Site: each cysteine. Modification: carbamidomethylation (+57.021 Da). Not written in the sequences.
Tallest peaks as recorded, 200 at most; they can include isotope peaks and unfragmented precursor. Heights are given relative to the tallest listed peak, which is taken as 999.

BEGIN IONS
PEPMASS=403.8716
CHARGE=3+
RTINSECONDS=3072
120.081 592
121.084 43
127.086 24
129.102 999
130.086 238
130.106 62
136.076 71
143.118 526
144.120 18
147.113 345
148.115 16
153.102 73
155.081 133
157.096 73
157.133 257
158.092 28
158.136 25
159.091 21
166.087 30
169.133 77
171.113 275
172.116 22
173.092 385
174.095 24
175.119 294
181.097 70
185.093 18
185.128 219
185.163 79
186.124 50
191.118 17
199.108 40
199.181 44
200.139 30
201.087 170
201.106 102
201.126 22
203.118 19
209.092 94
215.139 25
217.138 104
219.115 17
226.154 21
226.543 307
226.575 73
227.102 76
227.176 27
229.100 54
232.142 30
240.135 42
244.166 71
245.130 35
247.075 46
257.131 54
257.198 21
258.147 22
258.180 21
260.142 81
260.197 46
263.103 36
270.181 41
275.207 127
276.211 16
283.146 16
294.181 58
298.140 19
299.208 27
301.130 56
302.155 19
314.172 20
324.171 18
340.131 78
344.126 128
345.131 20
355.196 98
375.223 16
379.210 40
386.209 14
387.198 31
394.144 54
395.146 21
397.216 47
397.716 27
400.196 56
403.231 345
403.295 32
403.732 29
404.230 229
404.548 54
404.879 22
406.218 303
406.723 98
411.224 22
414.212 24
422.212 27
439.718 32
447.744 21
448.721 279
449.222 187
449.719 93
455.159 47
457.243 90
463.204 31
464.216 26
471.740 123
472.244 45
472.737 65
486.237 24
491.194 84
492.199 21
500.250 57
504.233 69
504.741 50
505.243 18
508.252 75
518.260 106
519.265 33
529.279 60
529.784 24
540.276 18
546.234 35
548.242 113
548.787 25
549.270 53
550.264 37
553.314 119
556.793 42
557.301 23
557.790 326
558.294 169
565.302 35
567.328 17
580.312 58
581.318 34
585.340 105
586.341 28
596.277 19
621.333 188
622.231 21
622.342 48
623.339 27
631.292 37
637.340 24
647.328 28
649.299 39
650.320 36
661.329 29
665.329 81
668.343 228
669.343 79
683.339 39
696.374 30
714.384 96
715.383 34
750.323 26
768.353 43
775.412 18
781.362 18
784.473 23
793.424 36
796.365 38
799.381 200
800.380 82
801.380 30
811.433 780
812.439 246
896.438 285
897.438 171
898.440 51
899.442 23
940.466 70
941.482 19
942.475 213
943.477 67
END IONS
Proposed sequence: IAEPMDFMKK [99%]
Elemental formula: C54H88N12O15S2; Calculated mass: 1208.5934 Da; Precursor mass error: -0.3 ppm; Intensity explained: 34%; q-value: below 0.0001; Precursor neutral mass: 1208.593 Da; Peptide ends: one end was not made by the enzyme; Order not fixed by the main ion series: I1-A2, F7-M8
Assignments: imm. F = 120.08, imm. F M+1 = 121.08, y1-H2O = 129.10, y1-NH3 = 130.09, y1-H2O M+1 = 130.11, y1 = 147.11, y1 M+1 = 148.12, a2 = 157.13, a2 M+1 = 158.14, b2 = 185.13, y2-H2O = 257.20, y2-NH3 = 258.18, y2 = 275.21, y2 M+1 = 276.21, int. AEP = 298.14, b3 = 314.17, int. PMD = 344.13, int. PMD M+1 = 345.13, int. MDF = 394.14, int. MDF M+1 = 395.15, y6++ = 400.20, b4 = 411.22, y7-H2O++ = 439.72, y7++ = 448.72, y7++ M+1 = 449.22, int. PMDF = 491.19, int. PMDF M+1 = 492.20, y8-H2O++ = 504.23, y4 = 553.31, int. PMDFM = 622.23, y5 = 668.34, y5 M+1 = 669.34, y6 = 799.38, y6 M+1 = 800.38, y6 M+2 = 801.38, y7 = 896.44, y7 M+1 = 897.44, y7 M+2 = 898.44, y7 M+3 = 899.44

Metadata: Sample organism: Fervidobacterium pennivorans DSM 9078. Digestion was done with trypsin. Instrument = Orbitrap Exploris 480.